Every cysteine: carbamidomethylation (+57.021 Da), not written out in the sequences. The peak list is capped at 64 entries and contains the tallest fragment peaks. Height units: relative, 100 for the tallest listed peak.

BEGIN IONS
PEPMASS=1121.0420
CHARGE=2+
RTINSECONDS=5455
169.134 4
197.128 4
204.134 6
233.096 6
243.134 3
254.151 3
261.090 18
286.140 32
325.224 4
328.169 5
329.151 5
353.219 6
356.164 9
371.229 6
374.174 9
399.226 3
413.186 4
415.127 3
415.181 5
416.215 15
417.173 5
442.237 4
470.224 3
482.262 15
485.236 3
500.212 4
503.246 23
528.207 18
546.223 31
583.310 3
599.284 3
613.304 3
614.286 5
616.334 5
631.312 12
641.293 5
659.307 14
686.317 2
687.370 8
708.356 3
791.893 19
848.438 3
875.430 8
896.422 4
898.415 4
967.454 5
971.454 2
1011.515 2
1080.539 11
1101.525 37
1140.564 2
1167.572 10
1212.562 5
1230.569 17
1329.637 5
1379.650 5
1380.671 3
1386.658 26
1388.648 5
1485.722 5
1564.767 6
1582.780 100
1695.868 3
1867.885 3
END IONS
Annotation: {"204.13": "y2 +GK", "416.22": "y4 +PD", "503.25": "y5 +S", "616.33": "y6 +I", "687.37": "y7 +A", "875.43": "y9 +GM", "1101.53": "y11 +PE", "1230.57": "y12 +E", "1329.64": "y13 +V", "1386.66": "y14 +G", "1485.72": "y15 +V", "1582.78": "y16 +P", "791.89": "y16²⁺", "1695.87": "y17 +I", "848.44": "y17²⁺", "261.09": "b2 +EM", "374.17": "b3 +I", "546.22": "b5 +GD", "659.31": "b6 +I", "1011.52": "b10", "1140.56": "b11 +E", "485.24": "y5-H2O", "1212.56": "y12-H2O", "1564.77": "y16-H2O", "356.16": "b3-H2O", "413.19": "b4-H2O", "528.21": "b5-H2O", "641.29": "b6-H2O", "233.10": "a2", "631.31": "a6", "169.13": "int. PV-CO", "197.13": "int. PV", "254.15": "int. PVG", "286.14": "int. IGD", "353.22": "int. PVGV", "399.23": "int. IGDI", "482.26": "int. PVGVE", "599.28": "int. PEGMAI"}
Candidate: EMIGDIPVGVEPEGMAISPDGK
Confidence in the match: almost certain
Modifications: none
Theoretical neutral mass: 2240.0705 Da
Bond coverage: 15 of 21
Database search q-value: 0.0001
Observed mass: 2240.069 Da
Residues the ladder does not order: E1-M2, G4-D5, P12-E13, G14-M15, P19-D20, G21-K22

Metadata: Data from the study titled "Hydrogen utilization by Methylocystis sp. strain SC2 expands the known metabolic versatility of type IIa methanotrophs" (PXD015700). Species: Methylocystis hydrogenophila. Recorded for this sample: strain: SC2; material: cells. Enzyme: trypsin. Recorded on Q Exactive.